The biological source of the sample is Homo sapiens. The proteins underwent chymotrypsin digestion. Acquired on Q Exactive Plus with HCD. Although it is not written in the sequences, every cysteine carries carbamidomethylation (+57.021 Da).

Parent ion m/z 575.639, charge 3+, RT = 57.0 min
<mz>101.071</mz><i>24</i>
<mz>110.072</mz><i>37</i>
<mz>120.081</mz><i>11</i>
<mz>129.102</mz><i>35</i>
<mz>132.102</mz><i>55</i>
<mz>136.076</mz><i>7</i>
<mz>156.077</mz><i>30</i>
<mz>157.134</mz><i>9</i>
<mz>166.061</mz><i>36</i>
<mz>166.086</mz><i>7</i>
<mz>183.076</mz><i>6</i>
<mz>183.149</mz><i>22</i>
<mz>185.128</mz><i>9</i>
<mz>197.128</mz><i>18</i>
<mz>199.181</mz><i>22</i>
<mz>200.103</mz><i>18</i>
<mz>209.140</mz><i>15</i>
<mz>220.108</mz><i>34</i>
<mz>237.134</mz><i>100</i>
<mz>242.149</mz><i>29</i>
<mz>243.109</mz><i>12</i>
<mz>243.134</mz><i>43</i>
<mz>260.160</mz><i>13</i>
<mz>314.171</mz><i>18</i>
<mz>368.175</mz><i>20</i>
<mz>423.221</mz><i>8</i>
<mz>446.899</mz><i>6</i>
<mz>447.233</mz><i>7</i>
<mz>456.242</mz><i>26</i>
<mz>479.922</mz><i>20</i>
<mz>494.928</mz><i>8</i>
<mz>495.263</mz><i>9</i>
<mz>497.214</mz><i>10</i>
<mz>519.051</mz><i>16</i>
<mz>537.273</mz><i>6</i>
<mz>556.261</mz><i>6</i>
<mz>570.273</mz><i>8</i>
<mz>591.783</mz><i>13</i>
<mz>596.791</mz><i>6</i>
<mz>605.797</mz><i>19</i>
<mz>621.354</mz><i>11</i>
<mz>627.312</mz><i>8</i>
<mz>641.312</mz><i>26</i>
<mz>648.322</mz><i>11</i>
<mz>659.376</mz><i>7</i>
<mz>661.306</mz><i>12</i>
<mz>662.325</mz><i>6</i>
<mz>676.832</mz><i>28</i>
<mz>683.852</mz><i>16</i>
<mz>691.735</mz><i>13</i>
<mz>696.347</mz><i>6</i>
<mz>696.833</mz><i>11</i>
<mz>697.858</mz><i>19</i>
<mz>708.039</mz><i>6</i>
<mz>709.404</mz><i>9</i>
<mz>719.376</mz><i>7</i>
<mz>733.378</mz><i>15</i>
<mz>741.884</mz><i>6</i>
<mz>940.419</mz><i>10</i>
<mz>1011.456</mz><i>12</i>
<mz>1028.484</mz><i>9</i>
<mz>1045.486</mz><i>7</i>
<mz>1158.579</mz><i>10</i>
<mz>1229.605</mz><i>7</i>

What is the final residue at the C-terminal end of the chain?
Leucine or isoleucine [L/I].

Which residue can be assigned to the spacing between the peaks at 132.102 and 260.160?
The gap amounts to 128.058; the matching residue is glutamine (Q) at residue mass 128.059.

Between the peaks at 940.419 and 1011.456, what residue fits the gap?
Subtraction gives 71.037, which matches the residue mass of alanine (A) (71.037).

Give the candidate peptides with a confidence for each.
VHMEKEADAKAAIAQL
Probability correct: 99%
Other contenders: none close

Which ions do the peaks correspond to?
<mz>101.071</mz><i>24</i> Q immonium
<mz>110.072</mz><i>37</i> H immonium
<mz>120.081</mz><i>11</i> ?
<mz>129.102</mz><i>35</i> ?
<mz>132.102</mz><i>55</i> y1
<mz>136.076</mz><i>7</i> ?
<mz>156.077</mz><i>30</i> ?
<mz>157.134</mz><i>9</i> ?
<mz>166.061</mz><i>36</i> ?
<mz>166.086</mz><i>7</i> ?
<mz>183.076</mz><i>6</i> ?
<mz>183.149</mz><i>22</i> ?
<mz>185.128</mz><i>9</i> ?
<mz>197.128</mz><i>18</i> ?
<mz>199.181</mz><i>22</i> ?
<mz>200.103</mz><i>18</i> ?
<mz>209.140</mz><i>15</i> a2
<mz>220.108</mz><i>34</i> ?
<mz>237.134</mz><i>100</i> b2
<mz>242.149</mz><i>29</i> y2-H2O
<mz>243.109</mz><i>12</i> ?
<mz>243.134</mz><i>43</i> y2-NH3
<mz>260.160</mz><i>13</i> y2
<mz>314.171</mz><i>18</i> y3-NH3
<mz>368.175</mz><i>20</i> b3
<mz>423.221</mz><i>8</i> ?
<mz>446.899</mz><i>6</i> ?
<mz>447.233</mz><i>7</i> ?
<mz>456.242</mz><i>26</i> ?
<mz>479.922</mz><i>20</i> ?
<mz>494.928</mz><i>8</i> ?
<mz>495.263</mz><i>9</i> ?
<mz>497.214</mz><i>10</i> b4
<mz>519.051</mz><i>16</i> ?
<mz>537.273</mz><i>6</i> ?
<mz>556.261</mz><i>6</i> ?
<mz>570.273</mz><i>8</i> ?
<mz>591.783</mz><i>13</i> ?
<mz>596.791</mz><i>6</i> b11-H2O++
<mz>605.797</mz><i>19</i> b11++
<mz>621.354</mz><i>11</i> ?
<mz>627.312</mz><i>8</i> ?
<mz>641.312</mz><i>26</i> b12++
<mz>648.322</mz><i>11</i> ?
<mz>659.376</mz><i>7</i> ?
<mz>661.306</mz><i>12</i> ?
<mz>662.325</mz><i>6</i> ?
<mz>676.832</mz><i>28</i> ?
<mz>683.852</mz><i>16</i> ?
<mz>691.735</mz><i>13</i> ?
<mz>696.347</mz><i>6</i> ?
<mz>696.833</mz><i>11</i> ?
<mz>697.858</mz><i>19</i> b13++
<mz>708.039</mz><i>6</i> ?
<mz>709.404</mz><i>9</i> ?
<mz>719.376</mz><i>7</i> ?
<mz>733.378</mz><i>15</i> b14++
<mz>741.884</mz><i>6</i> ?
<mz>940.419</mz><i>10</i> b8
<mz>1011.456</mz><i>12</i> b9
<mz>1028.484</mz><i>9</i> ?
<mz>1045.486</mz><i>7</i> ?
<mz>1158.579</mz><i>10</i> ?
<mz>1229.605</mz><i>7</i> ?

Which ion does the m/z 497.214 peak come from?
m/z 497.214 is b4: the first 4 residues (VHME), charge 1+.

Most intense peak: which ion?
The ion at m/z 237.134 is b2, corresponding to the first 2 residues (VH), charge 1+.

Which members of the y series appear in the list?
y1 and y2.

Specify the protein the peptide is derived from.
RNA-binding protein 14 (RBM14, Q96PK6), residues 117 to 132.